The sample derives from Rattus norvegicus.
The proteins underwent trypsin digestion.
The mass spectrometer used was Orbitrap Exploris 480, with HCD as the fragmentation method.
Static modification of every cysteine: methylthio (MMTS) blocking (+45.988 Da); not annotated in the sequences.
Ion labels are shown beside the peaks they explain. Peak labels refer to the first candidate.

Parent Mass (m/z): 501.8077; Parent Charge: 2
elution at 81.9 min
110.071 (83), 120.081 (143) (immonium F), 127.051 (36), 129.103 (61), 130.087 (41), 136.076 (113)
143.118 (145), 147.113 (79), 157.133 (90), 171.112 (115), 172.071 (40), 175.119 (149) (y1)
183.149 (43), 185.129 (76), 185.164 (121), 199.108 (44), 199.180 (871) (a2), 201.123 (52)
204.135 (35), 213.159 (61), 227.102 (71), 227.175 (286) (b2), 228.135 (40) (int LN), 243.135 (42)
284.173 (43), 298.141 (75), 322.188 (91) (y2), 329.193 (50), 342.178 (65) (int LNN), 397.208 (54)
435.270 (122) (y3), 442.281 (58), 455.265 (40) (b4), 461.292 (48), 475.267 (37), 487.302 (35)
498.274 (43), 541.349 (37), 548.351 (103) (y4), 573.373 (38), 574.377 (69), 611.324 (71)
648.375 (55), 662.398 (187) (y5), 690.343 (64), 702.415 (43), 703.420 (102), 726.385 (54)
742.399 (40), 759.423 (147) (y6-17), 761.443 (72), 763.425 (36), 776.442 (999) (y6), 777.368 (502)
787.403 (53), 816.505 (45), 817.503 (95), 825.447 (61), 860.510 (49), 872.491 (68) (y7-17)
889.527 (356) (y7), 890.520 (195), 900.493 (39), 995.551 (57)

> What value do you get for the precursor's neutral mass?
1001.601 Da, from (m/z − 1.00728) × 2.

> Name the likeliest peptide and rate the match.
{"ILNNLLFR": "firm, 99%"}

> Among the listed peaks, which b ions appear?
b2 and b4.

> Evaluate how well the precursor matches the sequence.
Against the calculated m/z of 501.8084, the error is -1.3 ppm.

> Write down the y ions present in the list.
y1, y2, y3, y4, y5, y6 and y7.